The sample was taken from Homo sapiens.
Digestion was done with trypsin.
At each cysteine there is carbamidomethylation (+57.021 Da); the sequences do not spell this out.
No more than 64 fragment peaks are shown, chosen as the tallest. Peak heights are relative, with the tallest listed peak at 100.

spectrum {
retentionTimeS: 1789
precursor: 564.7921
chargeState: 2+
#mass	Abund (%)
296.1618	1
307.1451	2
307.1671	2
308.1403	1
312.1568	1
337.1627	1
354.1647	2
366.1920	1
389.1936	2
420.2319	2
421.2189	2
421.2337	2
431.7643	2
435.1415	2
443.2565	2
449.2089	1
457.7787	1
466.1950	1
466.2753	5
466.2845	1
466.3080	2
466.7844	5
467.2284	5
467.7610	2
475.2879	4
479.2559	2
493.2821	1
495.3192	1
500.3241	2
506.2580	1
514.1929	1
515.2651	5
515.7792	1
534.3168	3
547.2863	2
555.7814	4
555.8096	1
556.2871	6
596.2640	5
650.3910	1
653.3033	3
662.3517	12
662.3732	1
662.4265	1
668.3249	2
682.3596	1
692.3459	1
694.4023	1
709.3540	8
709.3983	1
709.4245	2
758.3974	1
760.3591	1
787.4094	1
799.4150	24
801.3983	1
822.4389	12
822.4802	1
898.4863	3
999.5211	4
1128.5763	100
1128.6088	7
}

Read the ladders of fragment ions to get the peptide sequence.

Precursor at m/z 564.7921 and 2+, hence neutral mass 1127.570 Da.

Start at 19.018 (water plus a proton) and follow the y series from the C-terminus:
y2 307.1451: +288.1273 = a mass that would fit C(+57.02) + K
y3 420.2319: +113.0868 = L/I
y5 662.3517: +242.1198 = a mass that would fit E + L/I, or K + N, or N + Q
y6 799.4150: +137.0633 = H
y7 898.4863: +99.0713 = V
y8 999.5211: +101.0348 = T
MH+ exceeds the last y ion by 129.06, corresponding to a mass that would fit E

b series, read from the N-terminus, beginning at a proton (1.007):
b(n) 467.2284: +466.2211 = a gap that this step does not resolve
b(n) 596.2640: +129.0356 = E
b(n) 709.3540: +113.0900 = L/I
b(n) 822.4389: +113.0849 = L/I
MH+ less water exceeds the last b ion by 288.13, corresponding to a mass that would fit C(+57.02) + K

These singly charged ions give only part of the sequence: <129.06>TVHELL<288.1273>. L = Leu or Ile.

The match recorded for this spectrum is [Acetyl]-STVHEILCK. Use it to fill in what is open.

The gap of 129.06 is [Acetyl]-S, calculated 129.043.
The gap of 288.1273 is C[Carbamidomethyl]K, calculated 288.126.
The peptide's calculated mass is 1127.564 Da.

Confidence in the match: 99%
Peaks accounted for: 1128.5763 is precursor | 799.4150 is y6 | 662.3517 is y5 | 822.4389 is b7 | 709.3540 is b6 | 556.2871 is precursor-NH3^2 | 596.2640 is b5 | 467.2284 is b4 | 999.5211 is y8 | 555.7814 is precursor-H2O^2 | 898.4863 is y7 | 307.1451 is y2 | 420.2319 is y3 | 312.1568 is b3-H2O | 493.2821 is internal HEIL | 449.2089 is b4-H2O